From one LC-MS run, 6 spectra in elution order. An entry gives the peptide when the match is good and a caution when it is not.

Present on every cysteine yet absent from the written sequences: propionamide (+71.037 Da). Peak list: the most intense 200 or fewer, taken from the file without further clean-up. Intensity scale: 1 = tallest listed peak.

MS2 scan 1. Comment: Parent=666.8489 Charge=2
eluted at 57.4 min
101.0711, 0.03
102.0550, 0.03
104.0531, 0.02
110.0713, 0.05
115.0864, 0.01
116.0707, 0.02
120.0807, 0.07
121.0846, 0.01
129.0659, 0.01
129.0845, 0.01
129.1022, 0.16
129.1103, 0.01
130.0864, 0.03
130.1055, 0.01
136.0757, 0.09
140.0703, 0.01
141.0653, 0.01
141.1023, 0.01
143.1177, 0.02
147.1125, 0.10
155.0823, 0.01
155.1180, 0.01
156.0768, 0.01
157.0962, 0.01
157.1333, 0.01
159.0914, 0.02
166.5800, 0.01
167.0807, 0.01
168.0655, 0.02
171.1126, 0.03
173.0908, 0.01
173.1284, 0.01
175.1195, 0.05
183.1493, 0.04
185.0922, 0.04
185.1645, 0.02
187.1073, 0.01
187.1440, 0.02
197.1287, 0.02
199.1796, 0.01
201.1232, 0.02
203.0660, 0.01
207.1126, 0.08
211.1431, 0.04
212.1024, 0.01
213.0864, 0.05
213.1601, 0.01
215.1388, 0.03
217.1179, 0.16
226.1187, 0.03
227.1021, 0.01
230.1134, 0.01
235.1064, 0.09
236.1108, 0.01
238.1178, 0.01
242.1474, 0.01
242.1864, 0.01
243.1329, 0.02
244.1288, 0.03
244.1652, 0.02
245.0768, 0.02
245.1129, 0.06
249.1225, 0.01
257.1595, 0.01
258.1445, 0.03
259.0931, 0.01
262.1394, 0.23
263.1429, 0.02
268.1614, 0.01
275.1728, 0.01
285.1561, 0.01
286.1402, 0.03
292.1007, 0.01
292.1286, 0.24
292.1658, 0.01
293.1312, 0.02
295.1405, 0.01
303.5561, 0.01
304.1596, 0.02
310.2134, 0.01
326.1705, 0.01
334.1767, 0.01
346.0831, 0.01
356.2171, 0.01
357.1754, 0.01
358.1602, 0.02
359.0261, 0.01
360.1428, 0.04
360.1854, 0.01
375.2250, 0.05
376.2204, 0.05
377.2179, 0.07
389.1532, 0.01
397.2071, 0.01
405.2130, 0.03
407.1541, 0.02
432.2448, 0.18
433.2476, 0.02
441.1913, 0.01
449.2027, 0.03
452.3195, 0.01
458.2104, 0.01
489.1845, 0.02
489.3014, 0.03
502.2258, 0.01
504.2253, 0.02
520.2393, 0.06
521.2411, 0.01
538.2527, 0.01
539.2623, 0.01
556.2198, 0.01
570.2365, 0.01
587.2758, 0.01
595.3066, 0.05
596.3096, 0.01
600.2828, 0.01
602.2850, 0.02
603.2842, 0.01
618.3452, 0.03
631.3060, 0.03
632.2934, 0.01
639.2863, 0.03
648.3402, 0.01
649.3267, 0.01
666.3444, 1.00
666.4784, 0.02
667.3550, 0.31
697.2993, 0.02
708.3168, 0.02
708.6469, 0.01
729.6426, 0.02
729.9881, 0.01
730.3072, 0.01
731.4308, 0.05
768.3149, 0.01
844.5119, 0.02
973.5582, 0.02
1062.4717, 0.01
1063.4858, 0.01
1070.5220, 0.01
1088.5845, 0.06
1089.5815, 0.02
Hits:
#1 TE[Methyl]DELLEITQK: very likely
Bond coverage: 9 of 10; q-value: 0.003; Organism: Bos taurus; Observed mass: 1331.683 Da
Marked peaks:
imm Q	101.0711
imm E	102.0550
y1-H2O	129.1022
y1-NH3	130.0864
y1-H2O+i	130.1055
y1	147.1125
a2	217.1179
b2-H2O	227.1021
b2	245.1129
y2-H2O	257.1595
y2-NH3	258.1445
y2	275.1728
int. ELL	356.2171
int. DEL	358.1602
b3	360.1428
y3	376.2204
b4	489.1845
y4	489.3014
y5	618.3452
y6	731.4308
y7	844.5119
y8	973.5582
y9	1088.5845
y9+i	1089.5815

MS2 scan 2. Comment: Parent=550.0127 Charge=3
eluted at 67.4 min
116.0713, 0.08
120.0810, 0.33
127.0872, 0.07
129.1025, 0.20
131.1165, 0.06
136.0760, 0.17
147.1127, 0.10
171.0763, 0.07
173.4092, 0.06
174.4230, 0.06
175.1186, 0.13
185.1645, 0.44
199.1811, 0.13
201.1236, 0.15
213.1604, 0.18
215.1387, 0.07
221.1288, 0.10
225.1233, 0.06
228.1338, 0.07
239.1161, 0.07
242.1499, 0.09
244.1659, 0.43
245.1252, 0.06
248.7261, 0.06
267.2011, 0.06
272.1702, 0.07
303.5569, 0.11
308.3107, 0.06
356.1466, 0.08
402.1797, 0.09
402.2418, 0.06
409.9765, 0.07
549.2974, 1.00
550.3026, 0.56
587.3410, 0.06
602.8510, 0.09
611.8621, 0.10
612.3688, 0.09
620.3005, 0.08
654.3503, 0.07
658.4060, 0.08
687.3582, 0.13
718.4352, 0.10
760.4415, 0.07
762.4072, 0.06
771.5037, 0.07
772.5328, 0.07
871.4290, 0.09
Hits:
#1 VLIVHTNVLTSLLPK selected as M+1: very likely
Bond coverage: 6 of 14; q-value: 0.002; Organism: Bos taurus; Observed mass: 1647.016 Da (M+1 peak)
Marked peaks:
y1-H2O	129.1025
y1	147.1127
a2	185.1645
b2	213.1604
y2	244.1659
y11-H2O^2	602.8510
y11^2	611.8621
y11^2+i	612.3688
y6	658.4060
b7-NH3	760.4415
y7	771.5037

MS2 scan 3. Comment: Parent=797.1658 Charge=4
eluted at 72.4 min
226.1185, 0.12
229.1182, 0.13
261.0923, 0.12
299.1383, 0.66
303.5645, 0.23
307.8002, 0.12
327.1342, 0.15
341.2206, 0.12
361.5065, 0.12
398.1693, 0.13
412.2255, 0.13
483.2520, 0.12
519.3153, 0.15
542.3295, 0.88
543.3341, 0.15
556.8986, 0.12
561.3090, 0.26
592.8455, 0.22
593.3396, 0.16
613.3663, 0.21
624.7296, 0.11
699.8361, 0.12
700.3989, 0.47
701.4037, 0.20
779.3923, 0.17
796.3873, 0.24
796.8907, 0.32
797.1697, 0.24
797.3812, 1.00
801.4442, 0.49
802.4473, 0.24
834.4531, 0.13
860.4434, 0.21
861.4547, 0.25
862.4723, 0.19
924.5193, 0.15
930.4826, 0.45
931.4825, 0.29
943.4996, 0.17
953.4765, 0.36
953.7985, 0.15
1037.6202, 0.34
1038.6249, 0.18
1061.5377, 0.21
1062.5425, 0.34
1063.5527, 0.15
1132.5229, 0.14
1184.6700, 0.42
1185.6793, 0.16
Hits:
#1 IKHGDLLFLFPSNLAGPSSEMETSAPQGLK selected as M+1: very likely
Bond coverage: 10 of 29; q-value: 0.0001; Organism: Bos taurus; Observed mass: 3184.634 Da (M+1 peak)
Marked peaks:
int. PQ	226.1185
int. DL	229.1182
int. EM	261.0923
int. PSNLA	483.2520
b9^2	519.3153
y5	542.3295
y5+i	543.3341
b10^2	592.8455
y6	613.3663
y7	700.3989
y7+i	701.4037
y8	801.4442
y8+i	802.4473
b16^2	862.4723
b8	924.5193
y9	930.4826
y9+i	931.4825
b9	1037.6202
b9+i	1038.6249
y10	1061.5377
b20^2	1062.5425
b10	1184.6700
b10+i	1185.6793

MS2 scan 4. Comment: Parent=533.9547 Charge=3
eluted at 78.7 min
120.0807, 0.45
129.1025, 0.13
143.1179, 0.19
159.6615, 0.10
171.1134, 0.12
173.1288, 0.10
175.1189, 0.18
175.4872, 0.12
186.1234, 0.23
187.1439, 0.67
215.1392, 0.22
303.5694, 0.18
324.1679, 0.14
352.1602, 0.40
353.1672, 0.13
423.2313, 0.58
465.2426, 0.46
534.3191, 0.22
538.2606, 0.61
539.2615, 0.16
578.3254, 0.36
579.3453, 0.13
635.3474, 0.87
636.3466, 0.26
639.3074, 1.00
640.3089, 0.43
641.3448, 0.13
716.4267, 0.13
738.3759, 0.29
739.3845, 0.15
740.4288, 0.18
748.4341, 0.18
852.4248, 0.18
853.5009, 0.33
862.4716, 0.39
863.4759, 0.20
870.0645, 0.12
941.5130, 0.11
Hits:
#1 [Formyl]-VSHLLGINVTDFTR: likely
#2 VS[Formyl]HLLGINVTDFTR: long shot
The fragments leave the site open.
Organism: Bos taurus; Observed mass: 1598.842 Da
Marked peaks under the best match:
imm F	120.0807
int. LG-CO	143.1179
int. LG	171.1134
y1	175.1189
a3	324.1679
b3	352.1602
b3+i	353.1672
y3	423.2313
b4	465.2426
y4	538.2606
y4+i	539.2615
b5	578.3254
b6	635.3474
b6+i	636.3466
y5	639.3074
y5+i	640.3089
y6	738.3759
y6+i	739.3845
b7	748.4341
y7	852.4248
b8	862.4716
b8+i	863.4759

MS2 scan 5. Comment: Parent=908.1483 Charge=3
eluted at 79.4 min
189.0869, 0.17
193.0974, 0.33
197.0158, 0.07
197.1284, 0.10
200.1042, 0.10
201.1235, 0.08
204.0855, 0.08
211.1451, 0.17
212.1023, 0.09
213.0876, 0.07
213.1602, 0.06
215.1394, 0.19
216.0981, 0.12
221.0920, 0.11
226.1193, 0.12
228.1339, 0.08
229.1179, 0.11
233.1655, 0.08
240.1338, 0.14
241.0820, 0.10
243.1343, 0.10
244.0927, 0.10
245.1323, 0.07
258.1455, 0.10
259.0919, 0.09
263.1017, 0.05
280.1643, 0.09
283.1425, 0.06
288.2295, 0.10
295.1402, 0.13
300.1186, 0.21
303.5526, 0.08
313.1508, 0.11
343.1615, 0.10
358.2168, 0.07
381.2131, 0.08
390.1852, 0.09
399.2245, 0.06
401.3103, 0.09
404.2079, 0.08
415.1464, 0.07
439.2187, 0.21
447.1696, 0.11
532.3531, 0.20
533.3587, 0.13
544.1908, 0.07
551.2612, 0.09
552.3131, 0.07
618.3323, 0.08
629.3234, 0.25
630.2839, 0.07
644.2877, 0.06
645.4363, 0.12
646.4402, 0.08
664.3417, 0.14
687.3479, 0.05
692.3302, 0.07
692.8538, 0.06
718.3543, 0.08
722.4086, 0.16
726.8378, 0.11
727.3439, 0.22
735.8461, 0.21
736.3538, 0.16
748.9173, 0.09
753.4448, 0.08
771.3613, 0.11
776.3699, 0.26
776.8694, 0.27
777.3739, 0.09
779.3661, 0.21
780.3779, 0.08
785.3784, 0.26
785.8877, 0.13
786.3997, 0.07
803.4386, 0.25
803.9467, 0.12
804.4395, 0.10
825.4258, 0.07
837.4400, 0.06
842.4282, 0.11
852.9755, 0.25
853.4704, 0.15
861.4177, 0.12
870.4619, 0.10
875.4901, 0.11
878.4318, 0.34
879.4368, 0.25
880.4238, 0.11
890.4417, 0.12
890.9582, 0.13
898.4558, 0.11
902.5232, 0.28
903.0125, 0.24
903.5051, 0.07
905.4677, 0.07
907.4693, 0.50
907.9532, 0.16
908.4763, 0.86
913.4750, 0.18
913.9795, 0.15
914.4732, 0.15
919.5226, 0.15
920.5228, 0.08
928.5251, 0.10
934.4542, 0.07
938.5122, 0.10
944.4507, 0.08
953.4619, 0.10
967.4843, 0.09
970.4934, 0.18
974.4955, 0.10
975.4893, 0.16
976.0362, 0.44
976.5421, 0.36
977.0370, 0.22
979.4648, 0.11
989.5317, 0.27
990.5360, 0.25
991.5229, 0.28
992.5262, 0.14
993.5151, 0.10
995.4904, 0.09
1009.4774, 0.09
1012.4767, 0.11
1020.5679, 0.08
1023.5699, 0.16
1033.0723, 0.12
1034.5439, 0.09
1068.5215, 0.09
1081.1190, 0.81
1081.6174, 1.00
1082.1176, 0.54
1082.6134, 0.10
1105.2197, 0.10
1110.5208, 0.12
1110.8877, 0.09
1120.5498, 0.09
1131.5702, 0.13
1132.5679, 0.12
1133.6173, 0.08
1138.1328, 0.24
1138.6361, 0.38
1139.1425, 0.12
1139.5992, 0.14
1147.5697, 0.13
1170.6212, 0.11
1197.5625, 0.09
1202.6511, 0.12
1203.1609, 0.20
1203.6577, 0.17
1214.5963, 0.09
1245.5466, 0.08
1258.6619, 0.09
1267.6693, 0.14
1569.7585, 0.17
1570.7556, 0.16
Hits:
#1 TSEENPIFVVSREPLSTIGLIYEK selected as M+1: likely
#2 TSEEN[Deamidated]PIFVVSREPLSTIGLIYEK: long shot
The extra dalton could be deamidation or an isotope peak.
Organism: Bos taurus; Observed mass: 2721.423 Da (M+1 peak)
Marked peaks under the best match:
b2	189.0869
y2-H2O	258.1455
b3-H2O	300.1186
int. PLST	399.2245
y3	439.2187
b4	447.1696
b5-NH3	544.1908
y6	722.4086
b7	771.3613
y14^2	803.4386
y14^2+i	803.9467
y15^2	852.9755
y15^2+i	853.4704
y16^2	902.5232
y8-NH3	919.5226
y8-NH3+i	920.5228
y17^2	976.0362
y17^2+i	976.5421
y17^2+2i	977.0370
b18-H2O^2	991.5229
y9	1023.5699
y19^2	1081.1190
y19^2+i	1081.6174
y19^2+2i	1082.1176
y19^2+3i	1082.6134
b21-NH3^2	1133.6173
y20^2	1138.1328
y20^2+i	1138.6361
y20^2+2i	1139.1425
y21^2	1202.6511
y21^2+i	1203.1609
y21^2+2i	1203.6577
y22-NH3^2	1258.6619

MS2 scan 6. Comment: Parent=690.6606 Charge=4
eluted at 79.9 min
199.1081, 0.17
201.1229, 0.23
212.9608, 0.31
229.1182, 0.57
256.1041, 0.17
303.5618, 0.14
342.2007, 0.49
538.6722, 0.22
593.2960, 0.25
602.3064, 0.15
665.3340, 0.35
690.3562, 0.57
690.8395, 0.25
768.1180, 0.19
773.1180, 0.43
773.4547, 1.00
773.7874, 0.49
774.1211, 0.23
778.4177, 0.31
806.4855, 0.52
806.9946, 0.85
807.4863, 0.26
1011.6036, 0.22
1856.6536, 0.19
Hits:
#1 VELVPPTPAEIPTAIQSLKKIINSAK selected as M+2: toss-up
Observed mass: 2758.613 Da (M+2 peak)
Marked peaks:
a2	201.1229
b2	229.1182
b3	342.2007
y22^3	773.1180
y22^3+i	773.4547
y22^3+2i	773.7874
y22^3+3i	774.1211
y15^2	806.4855
y15^2+i	806.9946
y19^2	1011.6036

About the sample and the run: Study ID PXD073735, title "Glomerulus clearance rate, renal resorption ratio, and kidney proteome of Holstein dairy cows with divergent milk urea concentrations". Sampled organism(s): Bos taurus. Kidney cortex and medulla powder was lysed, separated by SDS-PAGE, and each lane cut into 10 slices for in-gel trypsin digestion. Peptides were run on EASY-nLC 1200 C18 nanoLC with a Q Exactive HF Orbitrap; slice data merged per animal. Sample conditions: strain: German Holstein; material: kidney cortex and medulla; medium: total mixed ration, 15% crude protein. The protein sample was treated with trypsin for digestion. The data come from Q Exactive HF.